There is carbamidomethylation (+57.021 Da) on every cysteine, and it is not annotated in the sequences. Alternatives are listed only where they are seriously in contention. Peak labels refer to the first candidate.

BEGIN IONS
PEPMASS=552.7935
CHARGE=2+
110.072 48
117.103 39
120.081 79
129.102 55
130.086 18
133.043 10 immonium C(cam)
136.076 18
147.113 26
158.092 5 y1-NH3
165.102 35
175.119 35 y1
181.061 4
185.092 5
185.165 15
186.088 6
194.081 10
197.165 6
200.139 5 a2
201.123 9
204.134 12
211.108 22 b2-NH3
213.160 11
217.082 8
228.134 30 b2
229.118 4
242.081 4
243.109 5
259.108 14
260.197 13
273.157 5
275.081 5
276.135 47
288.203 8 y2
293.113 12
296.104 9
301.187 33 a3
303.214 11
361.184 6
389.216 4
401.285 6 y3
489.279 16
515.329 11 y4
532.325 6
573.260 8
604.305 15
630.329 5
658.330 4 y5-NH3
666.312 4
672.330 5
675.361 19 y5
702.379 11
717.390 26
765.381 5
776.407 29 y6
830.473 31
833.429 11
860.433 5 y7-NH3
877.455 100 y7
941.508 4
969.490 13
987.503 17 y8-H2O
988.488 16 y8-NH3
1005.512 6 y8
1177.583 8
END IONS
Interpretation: VQTTCNLLR
Confidence: 99%
Lower-ranked matches: none found
Modifications: only the fixed ones
Elemental formula: C45H81N15O15S
Monoisotopic mass: 1103.5757 Da
Precursor error: -3.0 ppm
Measured neutral mass: 1103.572 Da
Order not shown by the fragments: none

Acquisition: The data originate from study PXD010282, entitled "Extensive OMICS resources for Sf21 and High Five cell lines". Species in the dataset: Spodoptera frugiperda and Trichoplusia ni. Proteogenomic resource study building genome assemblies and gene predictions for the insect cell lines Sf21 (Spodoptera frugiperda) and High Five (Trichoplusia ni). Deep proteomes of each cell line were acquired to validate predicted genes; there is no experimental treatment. Experimental condition: strain: Sf21; material: cells; extract: tryptic peptides, high pH reversed-phase prefractionated; method: MaxQuant Andromeda peak list, HCD FTMS. Proteins were proteolysed with trypsin. Where isotope peaks gave a fragment's charge, it was converted to its singly charged m/z.